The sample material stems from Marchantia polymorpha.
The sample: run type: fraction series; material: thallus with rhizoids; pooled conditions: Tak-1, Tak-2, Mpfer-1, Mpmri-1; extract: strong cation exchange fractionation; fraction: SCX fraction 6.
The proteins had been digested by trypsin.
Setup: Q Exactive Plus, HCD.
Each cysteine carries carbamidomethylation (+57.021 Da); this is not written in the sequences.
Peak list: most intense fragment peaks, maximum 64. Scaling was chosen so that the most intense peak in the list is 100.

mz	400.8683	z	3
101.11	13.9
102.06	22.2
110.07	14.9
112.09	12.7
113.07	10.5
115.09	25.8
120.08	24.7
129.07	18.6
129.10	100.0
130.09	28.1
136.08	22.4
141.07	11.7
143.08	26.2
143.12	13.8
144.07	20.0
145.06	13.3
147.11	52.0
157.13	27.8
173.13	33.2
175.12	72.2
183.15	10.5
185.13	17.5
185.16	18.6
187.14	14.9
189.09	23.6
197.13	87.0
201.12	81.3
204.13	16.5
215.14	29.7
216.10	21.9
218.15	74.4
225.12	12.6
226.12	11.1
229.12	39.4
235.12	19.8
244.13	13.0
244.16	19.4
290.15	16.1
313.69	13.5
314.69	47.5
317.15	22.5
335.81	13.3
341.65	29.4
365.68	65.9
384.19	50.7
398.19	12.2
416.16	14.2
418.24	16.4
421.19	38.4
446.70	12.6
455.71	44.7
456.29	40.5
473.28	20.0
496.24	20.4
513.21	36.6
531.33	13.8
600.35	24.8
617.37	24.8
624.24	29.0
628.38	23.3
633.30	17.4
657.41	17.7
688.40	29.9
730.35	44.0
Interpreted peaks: 129.10 -> y_1-H2O, 201.12 -> y_2-NH3, 218.15 -> y_2, 365.68 -> y_6++, 147.11 -> y_1, 730.35 -> y_6, 421.19 -> y_7-H2O++, 513.21 -> internal-PHYD, 215.14 -> a_2, 130.09 -> y_1-NH3, 317.15 -> y_5++, 136.08 -> imm. Y, 102.06 -> a_1, 496.24 -> y_4, 633.30 -> y_5, 110.07 -> imm. H, 416.16 -> internal-HYD, 101.11 -> imm. K, 225.12 -> b_2-H2O
First choice: ELVEPHYDAK
Confidence in the match: very strong, 99%
Next best: nothing close
Formula: C54H81N13O18; Calculated mass: 1199.5823 Da; Mass error: +0.7 ppm; Backbone bonds with an ion: 5 of 9; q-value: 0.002; Residues whose order the peaks leave open: E1-E4, Y7-D8